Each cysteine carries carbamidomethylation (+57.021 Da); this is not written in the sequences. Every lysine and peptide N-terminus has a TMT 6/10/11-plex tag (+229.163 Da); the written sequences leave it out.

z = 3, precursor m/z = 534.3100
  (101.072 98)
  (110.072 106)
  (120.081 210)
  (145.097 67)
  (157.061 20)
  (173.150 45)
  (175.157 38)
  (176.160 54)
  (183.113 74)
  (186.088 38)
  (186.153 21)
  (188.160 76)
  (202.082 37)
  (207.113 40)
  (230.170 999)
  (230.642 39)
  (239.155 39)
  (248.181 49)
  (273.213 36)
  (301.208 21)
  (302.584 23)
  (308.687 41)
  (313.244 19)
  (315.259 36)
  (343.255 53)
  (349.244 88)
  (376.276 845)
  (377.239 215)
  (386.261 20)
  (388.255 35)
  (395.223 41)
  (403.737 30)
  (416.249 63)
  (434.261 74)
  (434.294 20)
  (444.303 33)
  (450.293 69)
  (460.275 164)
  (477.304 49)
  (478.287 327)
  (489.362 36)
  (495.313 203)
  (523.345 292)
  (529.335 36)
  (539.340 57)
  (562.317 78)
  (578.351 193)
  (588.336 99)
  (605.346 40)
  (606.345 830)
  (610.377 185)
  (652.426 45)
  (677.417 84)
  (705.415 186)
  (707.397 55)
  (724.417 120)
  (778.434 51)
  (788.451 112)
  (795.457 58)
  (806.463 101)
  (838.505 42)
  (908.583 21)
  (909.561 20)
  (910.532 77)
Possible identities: {"FTQVTANSFK": 0.99}
Modified residues: only the fixed ones
Elemental formula: C68[13C]8H119N15[15N]2O20
Matched intensity: 75%
Bond coverage: 9 of 9
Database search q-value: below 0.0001
From protein: Collagen alpha-1(XII) chain (Col12a1, Q60847)
Residues: 640-649
Organism: Mus musculus
Order not shown by the fragments: none
What each peak is:
101.072 → immonium Q
120.081 → immonium F
186.088 → int. AN
202.082 → int. NS
230.170 → intact tag
349.244 → a1
376.276 → y1
377.239 → b1
450.293 → a2
460.275 → b2-H2O
478.287 → b2
523.345 → y2
562.317 → y8++
578.351 → a3
588.336 → b3-H2O
606.345 → b3
610.377 → y3
677.417 → a4
705.415 → b4
707.397 → y4-NH3
724.417 → y4
778.434 → y5-NH3
788.451 → b5-H2O
795.457 → y5
806.463 → b5

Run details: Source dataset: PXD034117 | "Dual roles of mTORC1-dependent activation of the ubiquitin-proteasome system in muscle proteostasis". Material from Mus musculus was analysed. Experimental condition: material: skeletal muscle. The proteins underwent trypsin digestion. Instrument: Q Exactive HF.